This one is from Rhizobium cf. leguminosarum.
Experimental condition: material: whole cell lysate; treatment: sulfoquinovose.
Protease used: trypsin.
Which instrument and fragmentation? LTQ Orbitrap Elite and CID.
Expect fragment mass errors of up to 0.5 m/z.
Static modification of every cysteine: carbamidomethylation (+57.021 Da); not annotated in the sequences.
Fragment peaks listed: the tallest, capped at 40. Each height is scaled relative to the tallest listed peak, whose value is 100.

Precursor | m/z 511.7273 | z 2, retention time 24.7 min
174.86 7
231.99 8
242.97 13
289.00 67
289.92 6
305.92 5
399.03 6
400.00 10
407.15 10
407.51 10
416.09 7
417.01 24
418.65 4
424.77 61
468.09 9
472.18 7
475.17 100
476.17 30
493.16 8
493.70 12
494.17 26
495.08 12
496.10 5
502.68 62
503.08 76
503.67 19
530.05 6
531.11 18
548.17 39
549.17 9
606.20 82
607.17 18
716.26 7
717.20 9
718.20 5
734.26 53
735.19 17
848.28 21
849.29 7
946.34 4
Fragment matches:
mz,ion
231.99,y2
475.17,y4
606.20,y5
734.26,y6
424.77,y7^2
468.09,y8^2
417.01,b4
548.17,b5
399.03,b4-H2O
400.00,b4-NH3
530.05,b5-H2O
531.11,b5-NH3
289.00,b3 or y3
717.20,b6-NH3 or y6-NH3
848.28,y7 or b8
503.08,precursor-H2O^2
476.17,y4 isotope
549.17,b5 isotope
607.17,y5 isotope
735.19,y6 isotope
Peptide call: SSNQMWGGR
Confidence: near certain
Formula: C41H63N15O14S
Precursor mass error: +0.1 ppm
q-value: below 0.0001
Precursor neutral mass: 1021.440 Da